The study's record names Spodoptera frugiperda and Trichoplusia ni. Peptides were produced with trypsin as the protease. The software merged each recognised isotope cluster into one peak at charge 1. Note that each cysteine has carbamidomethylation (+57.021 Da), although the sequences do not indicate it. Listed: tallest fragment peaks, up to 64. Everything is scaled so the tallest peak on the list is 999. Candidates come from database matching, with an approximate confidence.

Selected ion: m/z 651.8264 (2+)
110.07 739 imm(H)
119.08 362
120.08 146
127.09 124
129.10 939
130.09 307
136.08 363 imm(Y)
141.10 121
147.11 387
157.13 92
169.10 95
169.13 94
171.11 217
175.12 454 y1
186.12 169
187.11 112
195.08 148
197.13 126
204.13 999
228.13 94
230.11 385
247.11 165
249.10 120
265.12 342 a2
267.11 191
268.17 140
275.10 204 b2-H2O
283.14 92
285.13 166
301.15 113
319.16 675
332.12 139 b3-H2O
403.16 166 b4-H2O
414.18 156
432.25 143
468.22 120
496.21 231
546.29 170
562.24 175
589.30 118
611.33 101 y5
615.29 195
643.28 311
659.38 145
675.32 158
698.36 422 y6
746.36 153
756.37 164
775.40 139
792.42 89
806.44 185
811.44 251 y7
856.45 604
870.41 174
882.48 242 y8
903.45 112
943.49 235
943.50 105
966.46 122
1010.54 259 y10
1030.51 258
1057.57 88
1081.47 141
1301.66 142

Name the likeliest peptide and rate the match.
EYGAALSALHDR (0.99)

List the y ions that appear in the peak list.
y1, y5, y6, y7, y8 and y10.

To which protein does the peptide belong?
Uncharacterized protein LOC118272816 isoform X1 (LOC118272816, A0A9R0F7F5, Spodoptera frugiperda), residues 1210 to 1221; number of other genes with the same peptide: 2.